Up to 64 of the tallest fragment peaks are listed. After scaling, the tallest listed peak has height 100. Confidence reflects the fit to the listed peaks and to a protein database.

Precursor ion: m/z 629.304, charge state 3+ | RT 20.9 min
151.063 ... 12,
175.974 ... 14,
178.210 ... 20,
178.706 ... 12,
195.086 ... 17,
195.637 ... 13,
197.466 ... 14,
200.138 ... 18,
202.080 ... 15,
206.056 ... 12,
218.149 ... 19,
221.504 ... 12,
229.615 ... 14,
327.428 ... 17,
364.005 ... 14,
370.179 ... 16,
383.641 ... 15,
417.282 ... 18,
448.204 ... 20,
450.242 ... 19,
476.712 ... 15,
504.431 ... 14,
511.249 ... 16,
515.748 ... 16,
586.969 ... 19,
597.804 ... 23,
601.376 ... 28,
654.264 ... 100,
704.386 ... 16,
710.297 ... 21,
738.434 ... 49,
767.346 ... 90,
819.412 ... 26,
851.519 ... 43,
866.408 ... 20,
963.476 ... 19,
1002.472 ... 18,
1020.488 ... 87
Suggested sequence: (fo)-TMGHAGAIVGGSDDTAAAKK
ID confidence: doubtful, 35%
Other contenders: anything else, leaning, 65%
Observed mass: 1884.890 Da
Assignments: 417.282 [y(4)], 704.386 [y(7)], 819.412 [y(8)], 963.476 [y(10)], 1020.488 [y(11)], 654.264 [b(7)], 767.346 [b(8)], 866.408 [b(9)], 1002.472 [y(11)-18], 195.086 [internal GH], 200.138 [internal AK], 202.080 [internal GGS]

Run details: The biological source of the sample is Flavobacterium johnsoniae UW101. Experimental condition: strain: UW101; material: soluble fraction; extract: SDS-PAGE gel bands, trypsin digest. Proteins were cut into peptides with trypsin. Source instrument: Orbitrap Fusion Lumos.